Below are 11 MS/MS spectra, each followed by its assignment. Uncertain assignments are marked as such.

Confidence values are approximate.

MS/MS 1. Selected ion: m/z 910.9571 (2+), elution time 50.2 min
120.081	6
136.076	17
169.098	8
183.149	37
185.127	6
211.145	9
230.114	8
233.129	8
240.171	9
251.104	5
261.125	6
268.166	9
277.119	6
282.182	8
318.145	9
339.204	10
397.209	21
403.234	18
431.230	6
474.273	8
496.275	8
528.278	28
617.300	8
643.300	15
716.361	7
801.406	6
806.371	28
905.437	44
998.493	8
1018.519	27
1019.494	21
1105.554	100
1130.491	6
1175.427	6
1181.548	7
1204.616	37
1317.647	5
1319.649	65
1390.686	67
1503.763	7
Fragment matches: 185.127 y1 +R(+10); 528.278 y4 +QQS; 643.300 y5 +D; 806.371 y6 +Y; 905.437 y7 +V; 1018.519 y8 +I; 1105.554 y9 +S; 1204.616 y10 +V; 1319.649 y11 +D; 1390.686 y12 +A; 1503.763 y13 +I; 318.145 b3 +YGP; 431.230 b4 +I; 617.300 b6 +AD; 716.361 b7 +V; 403.234 a4; 183.149 int(PI-CO); 211.145 int(PI); 268.166 int(GPI); 282.182 int(PIA); 339.204 int(GPIA); 397.209 int(PIAD); 496.275 int(PIADV); 136.076 Imm-Y
Proposed sequence: YGPIADVSIVYDQQSR(+10) (99%)
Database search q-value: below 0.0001
Source protein: Transformer-2 protein homolog beta (TRA2B, P62995)
Residues: 141-156
Protein's organism: Homo sapiens

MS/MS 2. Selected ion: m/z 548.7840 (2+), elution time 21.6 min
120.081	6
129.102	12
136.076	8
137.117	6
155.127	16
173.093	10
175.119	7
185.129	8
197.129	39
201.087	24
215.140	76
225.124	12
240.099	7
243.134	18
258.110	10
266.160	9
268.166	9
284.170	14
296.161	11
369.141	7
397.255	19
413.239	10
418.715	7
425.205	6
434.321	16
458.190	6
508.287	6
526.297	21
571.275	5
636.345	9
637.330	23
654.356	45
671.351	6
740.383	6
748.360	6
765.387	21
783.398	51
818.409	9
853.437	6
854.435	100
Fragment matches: 155.127 y1 +K(+8); 284.170 y2 +E; 397.255 y3 +L; 526.297 y4 +E; 654.356 y5 +Q; 783.398 y6 +E; 854.435 y7 +A; 243.134 b2 +EL; 571.275 b5 +AEQ; 137.117 y1-H2O; 266.160 y2-H2O; 508.287 y4-H2O; 636.345 y5-H2O; 637.330 y5-NH3; 765.387 y6-H2O; 418.715 y7-H2O 2+; 225.124 b2-H2O; 296.161 b3-H2O; 425.205 b4-H2O; 215.140 a2; 173.093 int(AE-CO); 185.129 int(LA); 201.087 int(AE); 240.099 int(EQ-H2O); 258.110 int(EQ); 458.190 int(AEQE)
Proposed sequence: ELAEQELEK(+8) (99%)
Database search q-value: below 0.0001
Source protein: Plectin (PLEC, Q15149)
Residues: 1825-1833
Protein's organism: Homo sapiens

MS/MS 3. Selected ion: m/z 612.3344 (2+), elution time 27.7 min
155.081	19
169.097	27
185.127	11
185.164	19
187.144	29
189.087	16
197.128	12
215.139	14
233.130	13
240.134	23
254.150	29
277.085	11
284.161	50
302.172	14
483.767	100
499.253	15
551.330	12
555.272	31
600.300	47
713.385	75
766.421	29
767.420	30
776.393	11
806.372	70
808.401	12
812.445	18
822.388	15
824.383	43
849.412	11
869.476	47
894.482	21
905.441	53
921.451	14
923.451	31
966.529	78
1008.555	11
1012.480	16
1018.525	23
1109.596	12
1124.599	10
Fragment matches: 185.127 y1 +R(+10); 499.253 y4 +AQD; 600.300 y5 +T; 713.385 y6 +L; 869.476 y8 +GV; 966.529 y9 +P; 483.767 y9 2+; 1124.599 y11 +SA; 169.097 b2-H2O; 240.134 b3-H2O; 155.081 int(PG); 187.144 int(LT-CO); 197.128 int(LT-H2O); 215.139 int(LT); 254.150 int(PGV)
Proposed sequence: VSAPGVLTAQDR(+10) (99%)
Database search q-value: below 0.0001
Source protein: 182 kDa tankyrase-1-binding protein (TNKS1BP1, Q9C0C2)
Residues: 812-823
Protein's organism: Homo sapiens

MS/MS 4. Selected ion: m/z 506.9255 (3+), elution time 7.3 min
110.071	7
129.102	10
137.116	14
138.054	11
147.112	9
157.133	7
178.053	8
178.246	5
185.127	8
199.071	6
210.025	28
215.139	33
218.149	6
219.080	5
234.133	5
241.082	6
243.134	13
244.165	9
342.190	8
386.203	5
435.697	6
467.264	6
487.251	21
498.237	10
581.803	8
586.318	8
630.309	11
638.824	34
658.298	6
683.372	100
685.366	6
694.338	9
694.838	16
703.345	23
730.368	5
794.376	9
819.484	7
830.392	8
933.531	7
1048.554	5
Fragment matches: 185.127 y1 +R(+10); 386.203 y3 +NS; 487.251 y4 +T; 586.318 y5 +V; 683.372 y6 +P; 342.190 y6 2+; 819.484 y7 +K(+8); 933.531 y8 +N; 467.264 y8 2+; 1048.554 y9 +D; 581.803 y10 2+ +N; 638.824 y11 2+ +N; 703.345 y12 2+ +E; 243.134 b2 +LE; 630.309 y11-NH3 2+; 694.338 y12-H2O 2+; 694.838 y12-NH3 2+; 215.139 a2
Proposed sequence: LENNDNK(+8)PVTNSR(+10) (99%)
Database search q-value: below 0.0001

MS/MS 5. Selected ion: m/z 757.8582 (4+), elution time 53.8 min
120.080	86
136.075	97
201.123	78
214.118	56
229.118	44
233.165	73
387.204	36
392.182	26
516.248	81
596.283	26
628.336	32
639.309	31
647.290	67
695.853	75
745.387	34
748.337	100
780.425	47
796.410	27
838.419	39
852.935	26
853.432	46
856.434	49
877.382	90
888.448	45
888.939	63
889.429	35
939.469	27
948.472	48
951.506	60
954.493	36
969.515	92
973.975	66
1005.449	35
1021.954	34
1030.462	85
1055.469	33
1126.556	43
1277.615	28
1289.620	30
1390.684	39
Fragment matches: 387.204 y3 +AMR(+10); 516.248 y4 +E; 647.290 y5 +M; 748.337 y6 +T; 877.382 y7 +E; 1005.449 y8 +Q; 1030.462 y17 2+; 856.434 b8; 969.515 b9 +I; 1021.954 y17-NH3 2+; 838.419 b8-H2O; 951.506 b9-H2O; 233.165 a2; 201.123 int(LS); 120.080 Imm-F
Proposed sequence: FLSNGHVTIPGQQDK(+8)DMFQETMEAMR(+10) (90%)
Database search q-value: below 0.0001
Source protein: Myosin-9 (MYH9, P35579)
Residues: 302-327
Protein's organism: Homo sapiens

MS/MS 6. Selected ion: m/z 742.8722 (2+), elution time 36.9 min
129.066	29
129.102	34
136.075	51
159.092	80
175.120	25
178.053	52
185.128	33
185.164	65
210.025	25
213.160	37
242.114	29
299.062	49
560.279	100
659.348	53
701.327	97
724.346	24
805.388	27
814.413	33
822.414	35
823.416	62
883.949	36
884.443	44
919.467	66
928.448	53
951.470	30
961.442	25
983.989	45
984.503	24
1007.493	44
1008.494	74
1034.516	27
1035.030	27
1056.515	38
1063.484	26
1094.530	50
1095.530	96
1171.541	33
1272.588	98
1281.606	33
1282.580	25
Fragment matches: 185.128 y1 +R(+10); 701.327 y5; 814.413 y6 +I; 928.448 y7 +N; 1056.515 y8 +Q; 1171.541 y9 +D; 1272.588 y10 +T; 213.160 b2 +LV; 185.164 a2; 159.092 Imm-W
Proposed sequence: LVTDQNISENWR(+10) (99%)
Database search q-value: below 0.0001
Source protein: Low molecular weight phosphotyrosine protein phosphatase (ACP1, P24666)
Residues: 30-41
Protein's organism: Homo sapiens

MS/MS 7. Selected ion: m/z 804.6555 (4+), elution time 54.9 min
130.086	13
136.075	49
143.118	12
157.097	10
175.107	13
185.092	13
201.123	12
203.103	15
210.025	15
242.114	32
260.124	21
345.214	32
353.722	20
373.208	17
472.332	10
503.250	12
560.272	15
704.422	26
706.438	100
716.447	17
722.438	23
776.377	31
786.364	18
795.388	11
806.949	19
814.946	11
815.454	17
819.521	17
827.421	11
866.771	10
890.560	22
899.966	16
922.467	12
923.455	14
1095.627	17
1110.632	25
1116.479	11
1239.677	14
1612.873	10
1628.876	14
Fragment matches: 472.332 y4; 706.438 y6 +PH; 353.722 y6 2+; 819.521 y7 +L; 890.560 y8 +A; 1110.632 y10 +GY; 1239.677 y11 +E; 1612.873 y14 +PIY; 806.949 y14 2+; 203.103 b2 +TT; 260.124 b3 +G; 373.208 b4 +I; 345.214 y6-NH3 2+; 185.092 b2-H2O; 242.114 b3-H2O; 175.107 a2; 157.097 int(GV); 201.123 int(VT); 503.250 int(PIYE); 560.272 int(PIYEG); 136.075 Imm-Y
Proposed sequence: TTGIVM(ox)DSGDGVTH(ox)TVPIYEGYALPHAILR (30%); TTGIVM(ox)DSGDGVTHTVP(ox)IYEGYALPHAILR (5%); other (65%)

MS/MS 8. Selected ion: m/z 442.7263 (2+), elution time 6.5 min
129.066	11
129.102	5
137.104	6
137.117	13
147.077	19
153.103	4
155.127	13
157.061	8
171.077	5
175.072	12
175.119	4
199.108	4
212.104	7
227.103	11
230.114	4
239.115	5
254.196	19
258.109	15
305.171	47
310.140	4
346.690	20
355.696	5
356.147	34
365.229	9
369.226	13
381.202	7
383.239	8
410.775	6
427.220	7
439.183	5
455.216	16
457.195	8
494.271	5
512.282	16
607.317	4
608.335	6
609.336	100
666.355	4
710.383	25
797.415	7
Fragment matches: 155.127 y1 +K(+8); 254.196 y2 +V; 383.239 y3 +E; 512.282 y4 +E; 609.336 y5 +P; 305.171 y5 2+; 710.383 y6 +T; 355.696 y6 2+; 797.415 y7 +S; 175.072 b2 +SS; 137.117 y1-H2O; 365.229 y3-H2O; 494.271 y4-H2O; 346.690 y6-H2O 2+; 157.061 b2-H2O; 258.109 b3-H2O; 147.077 a2; 199.108 int(TP); 227.103 int(PE); 356.147 int(PEE); 455.216 int(PEEV); 457.195 int(TPEE)
Proposed sequence: SSTPEEVK(+8) (99%)
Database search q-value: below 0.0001
Source protein: Cofilin-1 (CFL1, P23528)
Residues: 23-30
Protein's organism: Homo sapiens

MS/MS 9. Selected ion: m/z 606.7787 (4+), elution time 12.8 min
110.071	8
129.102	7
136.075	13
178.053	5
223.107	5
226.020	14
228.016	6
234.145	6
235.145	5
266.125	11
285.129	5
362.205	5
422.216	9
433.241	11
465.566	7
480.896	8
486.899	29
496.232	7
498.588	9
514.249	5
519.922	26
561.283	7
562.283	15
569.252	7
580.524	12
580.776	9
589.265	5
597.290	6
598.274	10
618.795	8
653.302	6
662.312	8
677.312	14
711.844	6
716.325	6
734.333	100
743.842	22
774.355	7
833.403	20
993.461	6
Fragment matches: 234.145 y2 +SK; 362.205 y3 +Q; 433.241 y4 +A; 562.283 y5 +E; 677.312 y6 +D; 734.333 y7 +G; 833.403 y8 +V; 266.125 b2 +HQ; 422.216 b4 +GV; 569.252 b5 +M(ox); 285.129 b5 2+; 129.102 y1-H2O; 716.325 y7-H2O; 110.071 Imm-H; 136.075 Imm-Y
Proposed sequence: HQGVM(ox)VGM(cam)GQKDSYVGDEAQSK (15%); HQGVM(ox)VGMGQK(cam)DSYVGDEAQSK (15%); HQGVM(ox)VGMGQKD(cam)SYVGDEAQSK (5%); other (65%)

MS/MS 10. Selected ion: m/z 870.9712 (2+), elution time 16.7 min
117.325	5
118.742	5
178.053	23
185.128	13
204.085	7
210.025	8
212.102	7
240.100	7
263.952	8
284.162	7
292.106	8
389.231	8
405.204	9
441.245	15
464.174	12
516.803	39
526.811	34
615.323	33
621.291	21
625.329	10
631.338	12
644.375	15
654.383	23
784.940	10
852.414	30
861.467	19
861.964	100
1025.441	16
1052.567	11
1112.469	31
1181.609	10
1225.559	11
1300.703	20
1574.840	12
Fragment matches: 185.128 y1 +R(+10); 441.245 y3 +QQ; 1052.567 y8; 1181.609 y9 +E; 1574.840 y12 +K(+8)QE; 1300.703 b10; 861.964 parent-H2O 2+
Proposed sequence: R(+10)K(+8)QEELQQLEQQR(+10) (75%); other (25%)

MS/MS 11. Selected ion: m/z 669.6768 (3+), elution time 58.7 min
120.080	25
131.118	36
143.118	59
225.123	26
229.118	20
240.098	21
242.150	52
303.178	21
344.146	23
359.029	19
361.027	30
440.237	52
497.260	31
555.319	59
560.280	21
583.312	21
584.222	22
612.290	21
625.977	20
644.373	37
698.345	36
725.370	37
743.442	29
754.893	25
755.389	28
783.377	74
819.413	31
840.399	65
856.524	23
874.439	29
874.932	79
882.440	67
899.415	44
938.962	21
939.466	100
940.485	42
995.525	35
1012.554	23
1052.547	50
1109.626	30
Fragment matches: 303.178 y2 +QR; 497.260 y3 +H(cam); 612.290 y4 +D; 725.370 y5 +L; 840.399 y6 +D; 939.466 y7 +V; 1052.547 y8 +L; 583.312 y9 2+ +L; 698.345 y11 2+ +DD; 754.893 y12 2+ +L; 819.413 y13 2+ +E; 242.150 b2 +LQ; 874.439 y14-H2O 2+; 874.932 y14-NH3 2+; 938.962 y15-NH3 2+; 225.123 b2-NH3; 229.118 int(LD); 344.146 int(LDD); 755.389 y12 2+ isotope
Proposed sequence: LQQELDDLLVDLDH(cam)QR (50%); LQQELDDLLVDLD(cam)HQR (25%); other (25%)

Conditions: This one is from Homo sapiens. Conditions of this sample: strain: PC-3; material: cells; extract: streptavidin pull-down of APEX-biotinylated proteins; silac mix: light empty-vector APEX control and heavy APEX-G3BP1. The protease here was trypsin. The spectra come from Orbitrap Fusion Lumos, and fragmentation was by HCD.